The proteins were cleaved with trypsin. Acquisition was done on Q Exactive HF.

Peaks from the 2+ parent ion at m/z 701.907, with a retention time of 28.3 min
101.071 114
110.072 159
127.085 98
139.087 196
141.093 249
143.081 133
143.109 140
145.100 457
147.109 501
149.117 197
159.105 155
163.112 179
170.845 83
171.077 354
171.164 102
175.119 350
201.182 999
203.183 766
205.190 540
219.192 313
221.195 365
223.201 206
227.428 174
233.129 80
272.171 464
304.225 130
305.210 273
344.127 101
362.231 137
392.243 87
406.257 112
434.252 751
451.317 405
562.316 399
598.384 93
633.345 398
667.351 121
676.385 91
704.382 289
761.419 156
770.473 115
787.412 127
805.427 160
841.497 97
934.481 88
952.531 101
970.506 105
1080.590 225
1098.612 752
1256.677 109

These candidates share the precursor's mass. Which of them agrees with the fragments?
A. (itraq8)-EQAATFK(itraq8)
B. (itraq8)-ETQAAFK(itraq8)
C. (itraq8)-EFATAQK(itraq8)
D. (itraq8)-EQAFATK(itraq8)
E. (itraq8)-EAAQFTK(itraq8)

The answer is A. In terms of matched b and y ions, the counts are 9 for A, 4 for B, 2 for C, 6 for D and 3 for E.

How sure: high
What each peak is:
101.07	imm(Q)
305.21	cleaved tag
406.26	a1
434.25	b1
451.32	y1
562.32	b2
598.38	y2
633.35	b3
676.39	a4
704.38	b4
770.47	y4
787.41	b5-H2O
805.43	b5
841.50	y5
934.48	b6-H2O
952.53	y6-NH3